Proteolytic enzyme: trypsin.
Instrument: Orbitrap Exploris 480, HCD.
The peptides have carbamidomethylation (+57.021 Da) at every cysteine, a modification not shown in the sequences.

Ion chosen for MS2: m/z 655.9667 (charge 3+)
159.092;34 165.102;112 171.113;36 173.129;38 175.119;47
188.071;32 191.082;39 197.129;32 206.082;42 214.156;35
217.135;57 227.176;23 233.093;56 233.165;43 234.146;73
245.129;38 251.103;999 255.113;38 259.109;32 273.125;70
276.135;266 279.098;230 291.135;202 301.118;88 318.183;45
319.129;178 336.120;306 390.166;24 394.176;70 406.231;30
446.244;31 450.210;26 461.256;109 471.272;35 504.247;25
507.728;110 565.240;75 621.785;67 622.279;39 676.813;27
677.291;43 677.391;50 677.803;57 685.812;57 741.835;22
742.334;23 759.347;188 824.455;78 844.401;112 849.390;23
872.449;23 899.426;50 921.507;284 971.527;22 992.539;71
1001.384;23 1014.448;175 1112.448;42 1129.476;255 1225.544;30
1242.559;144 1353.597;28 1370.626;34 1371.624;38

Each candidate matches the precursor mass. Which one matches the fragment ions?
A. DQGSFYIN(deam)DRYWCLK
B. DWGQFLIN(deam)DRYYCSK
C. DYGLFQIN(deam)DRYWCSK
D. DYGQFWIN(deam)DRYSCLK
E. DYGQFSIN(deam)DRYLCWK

Answer: C
Matched b and y ions: 1 for A, 2 for B, 16 for C, 3 for D and 3 for E.

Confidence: confident, 99%
Fragment matches:
234.146 y2
394.176 y3
899.426 y6
450.210 y6++
1014.448 y7
507.728 y7++
1129.476 y8
565.240 y8++
1242.559 y9
621.785 y9++
1370.626 y10
685.812 y10++
759.347 y11++
844.401 y13++
279.098 b2
336.120 b3
1112.448 y8-NH3
1225.544 y9-NH3
1353.597 y10-NH3
676.813 y10-H2O++
251.103 a2
171.113 int GL
276.135 int FQ
318.183 int GLF
446.244 int GLFQ
504.247 int FQIN(deam)
159.092 imm W
1371.624 y10 M+1